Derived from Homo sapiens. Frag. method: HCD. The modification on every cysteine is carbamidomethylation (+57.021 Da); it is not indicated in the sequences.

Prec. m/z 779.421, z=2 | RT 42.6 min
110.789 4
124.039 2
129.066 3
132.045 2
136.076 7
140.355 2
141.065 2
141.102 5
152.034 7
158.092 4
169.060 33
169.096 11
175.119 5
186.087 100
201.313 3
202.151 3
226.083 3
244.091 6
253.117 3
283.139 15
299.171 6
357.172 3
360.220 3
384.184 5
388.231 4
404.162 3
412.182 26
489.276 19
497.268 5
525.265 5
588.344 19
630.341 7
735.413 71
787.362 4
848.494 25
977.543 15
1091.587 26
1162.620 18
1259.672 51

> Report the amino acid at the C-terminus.
R, arginine.

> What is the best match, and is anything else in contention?
GQIPANEIFVTNVR (prob. 0.99)

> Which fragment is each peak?
  175.119 y1
  388.231 y3
  489.276 y4
  588.344 y5
  735.413 y6
  848.494 y7
  977.543 y8
  1091.587 y9
  1162.620 y10
  1259.672 y11
  630.341 y11++
  186.087 b2
  299.171 b3
  169.060 b2-NH3
  158.092 a2
  141.102 int(PA-CO)
  169.096 int(PA)
  226.083 int(NE-H2O)
  244.091 int(NE)
  283.139 int(PAN)
  412.182 int(PANE)
  525.265 int(PANEI)

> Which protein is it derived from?
SERTA domain-containing protein 4 (SERTAD4, Q9NUC0), residues 258 to 271.